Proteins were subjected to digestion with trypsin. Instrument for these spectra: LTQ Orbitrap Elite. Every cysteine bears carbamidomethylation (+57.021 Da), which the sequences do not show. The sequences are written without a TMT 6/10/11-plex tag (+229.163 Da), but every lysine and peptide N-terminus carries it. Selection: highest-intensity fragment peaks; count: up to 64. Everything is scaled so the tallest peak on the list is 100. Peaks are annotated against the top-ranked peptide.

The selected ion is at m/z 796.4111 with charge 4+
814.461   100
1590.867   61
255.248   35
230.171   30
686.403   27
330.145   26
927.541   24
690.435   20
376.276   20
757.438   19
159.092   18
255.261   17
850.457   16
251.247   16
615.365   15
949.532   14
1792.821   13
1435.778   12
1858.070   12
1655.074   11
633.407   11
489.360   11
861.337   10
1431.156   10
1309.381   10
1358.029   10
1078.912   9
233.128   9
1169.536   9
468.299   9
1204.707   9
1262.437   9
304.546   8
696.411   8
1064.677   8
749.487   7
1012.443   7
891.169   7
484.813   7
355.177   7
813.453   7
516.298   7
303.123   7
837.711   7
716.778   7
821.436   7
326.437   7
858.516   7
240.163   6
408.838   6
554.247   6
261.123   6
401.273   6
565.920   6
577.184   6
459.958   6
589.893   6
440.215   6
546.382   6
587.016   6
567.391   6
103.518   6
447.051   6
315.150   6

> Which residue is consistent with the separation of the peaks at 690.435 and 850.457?
The gap comes to 160.022. The residue that fits is cysteine (C) with carbamidomethylation, residue mass 160.031.

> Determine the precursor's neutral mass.
Neutral mass = 4 × (m/z − 1.00728) = 3181.615 Da.

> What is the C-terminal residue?
That is lysine (K).

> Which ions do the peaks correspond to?
376.276: y1 +K
489.360: y2 +L
546.382: y3 +G
633.407: y4 +S
690.435: y5 +G
850.457: y6 +C
949.532: y7 +V
516.298: b3 +QAS
615.365: b4 +V
686.403: b5 +A
757.438: b6 +A
814.461: b7 +G
927.541: b8 +I
401.273: a2
355.177: PAW internal
159.092: imm(W)
230.171: cleaved tag

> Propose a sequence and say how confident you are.
QASVAAGIPYSVPAWSCQMVCGSGLK - 99%